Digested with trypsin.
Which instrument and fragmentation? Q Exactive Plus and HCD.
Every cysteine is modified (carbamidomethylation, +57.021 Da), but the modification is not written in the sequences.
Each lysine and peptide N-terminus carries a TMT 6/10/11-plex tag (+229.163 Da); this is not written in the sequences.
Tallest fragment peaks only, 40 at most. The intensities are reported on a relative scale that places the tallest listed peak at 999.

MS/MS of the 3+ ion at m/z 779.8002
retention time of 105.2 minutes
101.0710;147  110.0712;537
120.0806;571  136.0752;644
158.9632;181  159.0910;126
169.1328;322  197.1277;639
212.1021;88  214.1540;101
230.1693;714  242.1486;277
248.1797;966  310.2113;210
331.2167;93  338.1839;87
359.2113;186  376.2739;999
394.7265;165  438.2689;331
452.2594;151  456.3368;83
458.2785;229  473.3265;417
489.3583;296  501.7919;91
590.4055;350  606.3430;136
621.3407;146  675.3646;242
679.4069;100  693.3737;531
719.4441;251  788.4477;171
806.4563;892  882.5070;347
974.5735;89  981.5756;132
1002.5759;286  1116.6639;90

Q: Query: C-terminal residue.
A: Lysine (K).

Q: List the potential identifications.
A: TGAFSIPVIQIVYETLK
Confidence in the match: near certain, 99%

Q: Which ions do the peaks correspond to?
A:
| m/z | ion |
|---|---|
| 101.0710 | imm Q |
| 120.0806 | imm F |
| 136.0752 | imm Y |
| 169.1328 | internal-PV-CO |
| 197.1277 | internal-PV |
| 214.1540 | internal-IQ-CO |
| 230.1693 | intact tag |
| 242.1486 | internal-IQ |
| 310.2113 | internal-IPV |
| 331.2167 | b1 |
| 376.2739 | y1 |
| 438.2689 | internal-PVIQ |
| 489.3583 | y2 |
| 590.4055 | y3 |
| 606.3430 | b4 |
| 675.3646 | b5-H2O |
| 693.3737 | b5 |
| 719.4441 | y4 |
| 788.4477 | b6-H2O |
| 806.4563 | b6 |
| 882.5070 | y5 |
| 981.5756 | y6 |
| 1002.5759 | b8 |